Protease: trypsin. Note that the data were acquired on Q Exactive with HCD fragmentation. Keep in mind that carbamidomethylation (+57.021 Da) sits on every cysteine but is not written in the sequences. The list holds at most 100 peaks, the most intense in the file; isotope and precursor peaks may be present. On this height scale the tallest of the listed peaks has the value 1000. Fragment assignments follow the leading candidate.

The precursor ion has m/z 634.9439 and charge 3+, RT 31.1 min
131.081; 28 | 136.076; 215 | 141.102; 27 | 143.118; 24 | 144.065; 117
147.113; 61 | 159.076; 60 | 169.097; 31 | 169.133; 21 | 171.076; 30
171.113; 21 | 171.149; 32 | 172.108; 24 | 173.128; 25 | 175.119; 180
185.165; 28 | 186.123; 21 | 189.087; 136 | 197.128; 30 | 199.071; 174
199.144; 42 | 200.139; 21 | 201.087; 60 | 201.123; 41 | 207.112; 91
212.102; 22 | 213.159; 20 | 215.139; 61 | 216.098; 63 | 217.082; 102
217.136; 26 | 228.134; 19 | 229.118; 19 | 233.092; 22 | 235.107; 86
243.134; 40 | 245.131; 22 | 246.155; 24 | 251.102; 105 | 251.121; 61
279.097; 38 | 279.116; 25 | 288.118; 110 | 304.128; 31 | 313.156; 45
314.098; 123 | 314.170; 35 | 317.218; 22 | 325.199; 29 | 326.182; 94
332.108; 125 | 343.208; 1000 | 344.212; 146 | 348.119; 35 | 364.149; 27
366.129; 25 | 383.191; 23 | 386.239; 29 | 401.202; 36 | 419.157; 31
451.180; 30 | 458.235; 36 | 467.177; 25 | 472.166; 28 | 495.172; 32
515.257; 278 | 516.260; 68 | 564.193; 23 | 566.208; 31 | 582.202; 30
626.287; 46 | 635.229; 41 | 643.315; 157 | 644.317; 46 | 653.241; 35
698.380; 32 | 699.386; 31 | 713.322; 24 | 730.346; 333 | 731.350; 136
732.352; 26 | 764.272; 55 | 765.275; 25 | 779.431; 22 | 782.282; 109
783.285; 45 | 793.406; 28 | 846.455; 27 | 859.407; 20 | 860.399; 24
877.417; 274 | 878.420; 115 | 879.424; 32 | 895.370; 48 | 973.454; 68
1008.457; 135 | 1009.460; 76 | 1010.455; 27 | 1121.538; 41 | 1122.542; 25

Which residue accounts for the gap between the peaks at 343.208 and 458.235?
The interval measures 115.027 and matches aspartate (D), residue mass 115.027.

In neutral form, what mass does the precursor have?
Multiplying (m/z − 1.00728) by 3 gives a neutral mass of 1901.810 Da.

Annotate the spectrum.
y1+ +R at 175.119; y2+ +A at 246.155; y3+ +P at 343.208; y3++ at 172.108; y4+ +D at 458.235; y5+ +G at 515.257; y6+ +Q at 643.315; y7+ +S at 730.346; y8+ +F at 877.417; y9+ +M at 1008.457; y10+ +I at 1121.538; b2+ +DT at 217.082; b3+ +D at 332.108; b4+ +Y at 495.172; b5+ +S at 582.202; b6+ +A at 653.241; b7+ +E at 782.282; b8+ +I at 895.370; y3-H2O+ at 325.199; y3-NH3+ at 326.182; y6-NH3+ at 626.287; y6-H2O++ at 313.156; y7-NH3+ at 713.322; y8-H2O+ at 859.407; b2-H2O+ at 199.071; b3-H2O+ at 314.098; b5-H2O+ at 564.193; b7-H2O+ at 764.272; a2+ at 189.087; a4+ at 467.177; SA-CO internal at 131.081; PA-CO internal at 141.102; SA internal at 159.076; PA internal at 169.097; AE internal at 201.087; FS-CO internal at 207.112; EI-CO internal at 215.139; SQ internal at 216.098; IM-CO internal at 217.136; YS-H2O internal at 233.092; FS internal at 235.107; EI internal at 243.134; IM internal at 245.131; YS internal at 251.102; MF-CO internal at 251.121; DY internal at 279.097; MF internal at 279.116; SAE internal at 288.118; AEI internal at 314.170; DYS-H2O internal at 348.119; DYS internal at 366.129; SAEI internal at 401.202; YSAE internal at 451.180; imm(Y) at 136.076; y3+ isotope at 344.212; y5+ isotope at 516.260; y6+ isotope at 644.317; y7+ isotope at 731.350; y7+ 2nd isotope at 732.352; b7-H2O+ isotope at 765.275; b7+ isotope at 783.285; y8+ isotope at 878.420; y8+ 2nd isotope at 879.424; y9+ isotope at 1009.460; y9+ 2nd isotope at 1010.455; y10+ isotope at 1122.542

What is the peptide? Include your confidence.
DTDYSAEIMFSQGDPAR
Confidence: 99%

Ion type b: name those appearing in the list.
b2, b3, b4, b5, b6, b7 and b8.

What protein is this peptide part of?
Periplasmic sugar-binding protein (rbsB, B5Y8T2, Coprothermobacter proteolyticus), residues 60 to 76.